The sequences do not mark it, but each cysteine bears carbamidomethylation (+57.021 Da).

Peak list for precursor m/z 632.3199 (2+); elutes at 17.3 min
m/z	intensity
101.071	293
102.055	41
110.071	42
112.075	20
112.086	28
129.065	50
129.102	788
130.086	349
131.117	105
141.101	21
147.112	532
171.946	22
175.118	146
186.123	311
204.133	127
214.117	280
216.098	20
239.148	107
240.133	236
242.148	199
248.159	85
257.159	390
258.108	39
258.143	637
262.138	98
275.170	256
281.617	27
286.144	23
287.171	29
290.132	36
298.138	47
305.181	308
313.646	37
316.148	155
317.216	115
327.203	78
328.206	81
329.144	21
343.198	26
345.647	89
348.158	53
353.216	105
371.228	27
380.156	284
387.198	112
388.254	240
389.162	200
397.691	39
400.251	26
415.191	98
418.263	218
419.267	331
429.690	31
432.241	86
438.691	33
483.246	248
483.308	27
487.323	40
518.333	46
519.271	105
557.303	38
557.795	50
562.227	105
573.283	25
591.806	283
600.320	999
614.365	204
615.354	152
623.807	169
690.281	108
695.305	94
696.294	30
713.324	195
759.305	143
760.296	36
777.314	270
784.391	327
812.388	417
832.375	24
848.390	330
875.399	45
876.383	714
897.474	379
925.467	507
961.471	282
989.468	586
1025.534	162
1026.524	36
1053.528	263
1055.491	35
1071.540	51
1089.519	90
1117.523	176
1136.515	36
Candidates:
  REEM(ox)QSVLQK | 99%
Calculated monoisotopic mass: 1262.6289 Da
Mass error: -2.9 ppm
Explained intensity: 61%
Protein: Large ribosomal subunit protein eL36 (MEDL_18049, A0A8S3R313)
Position in protein: 134-143
Measured neutral mass: 1262.625 Da
Order taken from the database: R1-E3
Fragment annotation:
| m/z | ion |
|---|---|
| 101.071 | Q immonium |
| 102.055 | E immonium |
| 112.086 | R-NH3 immonium |
| 129.102 | y1-H2O |
| 130.086 | y1-NH3 |
| 147.112 | y1 |
| 257.159 | y2-H2O |
| 258.143 | y2-NH3 |
| 275.170 | y2 |
| 343.198 | y6-NH3 2+ |
| 345.647 | b5 2+ |
| 371.228 | y3-NH3 |
| 380.156 | b6-H2O 2+ |
| 387.198 | a3 |
| 388.254 | y3 |
| 389.162 | b6 2+ |
| 415.191 | b3 |
| 429.690 | b7-H2O 2+ |
| 438.691 | b7 2+ |
| 487.323 | y4 |
| 562.227 | b4 |
| 600.320 | p-CH4SO 2+ |
| 623.807 | p-NH3 2+ |
| 690.281 | b5 |
| 759.305 | b6-H2O |
| 760.296 | b6-NH3 |
| 777.314 | b6 |
| 812.388 | b7-CH4SO |
| 848.390 | a7 |
| 876.383 | b7 |
| 925.467 | b8-CH4SO |
| 961.471 | y8-NH3 |
| 989.468 | b8 |
| 1053.528 | b9-CH4SO |
| 1089.519 | y9-H2O |
| 1117.523 | b9 |

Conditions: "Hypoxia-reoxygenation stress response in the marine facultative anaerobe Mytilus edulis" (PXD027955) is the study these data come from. Origin (species): Mytilus edulis. Sample conditions: material: digestive gland mitochondria; extract: phosphoprotein enrichment; treatment: normoxic control. Peptides were produced with trypsin as the protease. Acquisition instrument: Q Exactive.